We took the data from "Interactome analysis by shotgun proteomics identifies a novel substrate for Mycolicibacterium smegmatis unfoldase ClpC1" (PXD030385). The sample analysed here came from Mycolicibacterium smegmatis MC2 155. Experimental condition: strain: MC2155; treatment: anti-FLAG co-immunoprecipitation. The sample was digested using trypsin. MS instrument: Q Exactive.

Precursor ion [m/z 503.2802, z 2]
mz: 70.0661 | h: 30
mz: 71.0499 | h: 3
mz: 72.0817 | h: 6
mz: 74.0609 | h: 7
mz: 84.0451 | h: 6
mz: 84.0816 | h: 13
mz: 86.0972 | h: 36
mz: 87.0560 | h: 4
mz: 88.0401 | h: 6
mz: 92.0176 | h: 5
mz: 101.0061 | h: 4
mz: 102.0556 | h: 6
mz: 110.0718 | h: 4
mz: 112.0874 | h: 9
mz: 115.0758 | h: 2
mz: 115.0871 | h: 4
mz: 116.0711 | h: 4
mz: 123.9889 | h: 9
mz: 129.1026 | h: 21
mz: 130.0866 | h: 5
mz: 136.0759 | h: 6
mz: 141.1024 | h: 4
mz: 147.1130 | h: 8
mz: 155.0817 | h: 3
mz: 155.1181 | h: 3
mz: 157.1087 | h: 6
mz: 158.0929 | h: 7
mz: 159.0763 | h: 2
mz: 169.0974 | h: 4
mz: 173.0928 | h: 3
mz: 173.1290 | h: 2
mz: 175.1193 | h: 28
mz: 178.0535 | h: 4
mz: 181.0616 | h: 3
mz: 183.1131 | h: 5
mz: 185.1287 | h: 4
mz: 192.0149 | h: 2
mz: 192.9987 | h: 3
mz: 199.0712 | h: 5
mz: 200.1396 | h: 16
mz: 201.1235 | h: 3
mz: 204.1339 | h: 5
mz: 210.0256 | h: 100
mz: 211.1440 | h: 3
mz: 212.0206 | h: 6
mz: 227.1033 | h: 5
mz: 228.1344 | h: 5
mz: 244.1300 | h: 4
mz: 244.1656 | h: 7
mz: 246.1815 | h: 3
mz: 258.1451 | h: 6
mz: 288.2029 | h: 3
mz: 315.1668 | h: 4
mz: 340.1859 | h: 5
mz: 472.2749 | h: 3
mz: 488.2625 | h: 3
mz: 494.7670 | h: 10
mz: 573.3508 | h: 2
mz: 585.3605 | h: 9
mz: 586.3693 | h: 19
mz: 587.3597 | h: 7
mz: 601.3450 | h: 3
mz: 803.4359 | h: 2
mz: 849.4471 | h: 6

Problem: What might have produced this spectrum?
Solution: RPAYITER
Confidence in the match: firm, 98%
Not ruled out: none in contention

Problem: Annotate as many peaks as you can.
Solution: {"70.0661": "immonium P", "74.0609": "immonium T", "84.0451": "immonium E-H2O", "86.0972": "immonium L/I", "102.0556": "immonium E", "112.0874": "immonium R-NH3", "136.0759": "immonium Y", "157.1087": "y1-H2O", "158.0929": "y1-NH3", "175.1193": "y1", "488.2625": "b4", "494.7670": "p-NH3^2", "573.3508": "a5", "601.3450": "b5", "849.4471": "y7"}

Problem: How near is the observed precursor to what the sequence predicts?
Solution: Error +5.5 ppm vs. calculated m/z 503.2774.

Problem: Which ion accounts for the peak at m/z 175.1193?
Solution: Ion: y1. m/z: 175.1193. Corresponds to the last residue (R), charge 1+.